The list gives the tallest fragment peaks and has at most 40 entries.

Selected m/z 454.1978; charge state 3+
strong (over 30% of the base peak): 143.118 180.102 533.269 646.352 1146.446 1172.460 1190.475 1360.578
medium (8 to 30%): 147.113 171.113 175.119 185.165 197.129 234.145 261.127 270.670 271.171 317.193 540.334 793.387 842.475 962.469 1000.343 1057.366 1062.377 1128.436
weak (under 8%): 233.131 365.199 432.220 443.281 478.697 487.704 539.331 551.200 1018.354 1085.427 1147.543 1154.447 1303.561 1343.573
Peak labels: 147.113 is y1 +K; 487.704 is y8++; 1190.475 is y10 +SE; 1303.561 is y11 +L; 171.113 is b2 +GL; 1000.343 is b9; 478.697 is y8-H2O++; 1085.427 is y9-H2O; 1172.460 is y10-H2O; 143.118 is a2; 1360.578 is prec
ID: GLSEDTTEETLK plus a calcium ion in place of two protons (+37.947 Da), site not determined, probability 0.35; alternatively none of these, probability 0.65
Observed mass: 1359.572 Da

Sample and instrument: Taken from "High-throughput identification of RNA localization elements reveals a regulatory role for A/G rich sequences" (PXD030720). Sample from Mus musculus. Recorded for this sample: material: RNA pull-down eluate from differentiated neuronal cell lysate; extract: desthiobiotinylated RNA affinity purification. Peptides were produced with trypsin as the protease. Instrument: Q Exactive HF. Fragments with a clear isotope pattern were recalculated as singly charged ions.